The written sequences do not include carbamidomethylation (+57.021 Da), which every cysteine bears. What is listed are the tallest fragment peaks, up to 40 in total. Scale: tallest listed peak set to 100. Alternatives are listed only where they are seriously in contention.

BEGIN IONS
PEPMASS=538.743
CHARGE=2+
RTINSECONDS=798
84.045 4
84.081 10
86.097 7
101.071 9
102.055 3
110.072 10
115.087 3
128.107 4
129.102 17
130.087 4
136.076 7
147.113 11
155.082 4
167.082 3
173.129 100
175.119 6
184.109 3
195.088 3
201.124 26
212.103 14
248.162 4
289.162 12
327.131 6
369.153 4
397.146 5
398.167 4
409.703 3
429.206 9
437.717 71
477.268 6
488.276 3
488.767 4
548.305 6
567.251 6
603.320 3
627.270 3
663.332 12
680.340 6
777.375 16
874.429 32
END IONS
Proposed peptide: SN(+0.98)GHIYDNR
How sure: very high, 98%
PTMs: deamidation on N2; Elemental formula: C44H65N15O17; Bonds covered: 5 of 8; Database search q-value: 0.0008; Source protein: UDP-N-acetylglucosamine--peptide N-acetylglucosaminyltransferase 110 kDa subunit (Ogt, Q8CGY8); Organism: Mus musculus; Measured neutral mass: 1075.471 Da; Order not shown by the fragments: S1-N2, G3-H4, Y6-D7
Identified fragments:
  86.097 immonium L/I
  110.072 immonium H
  136.076 immonium Y
  175.119 y1
  289.162 y2
  369.153 a4
  397.146 b4
  429.206 y7-NH3 2+
  437.717 y7 2+
  567.251 y4
  680.340 y5
  874.429 y7

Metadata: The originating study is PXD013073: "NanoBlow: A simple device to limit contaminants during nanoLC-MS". This sample is of Mus musculus origin. The sample: material: brain tryptic digest; dose: 100 ng peptide injected. Proteins were proteolysed with trypsin. Instrument used: Q Exactive. Fragmentation used: HCD.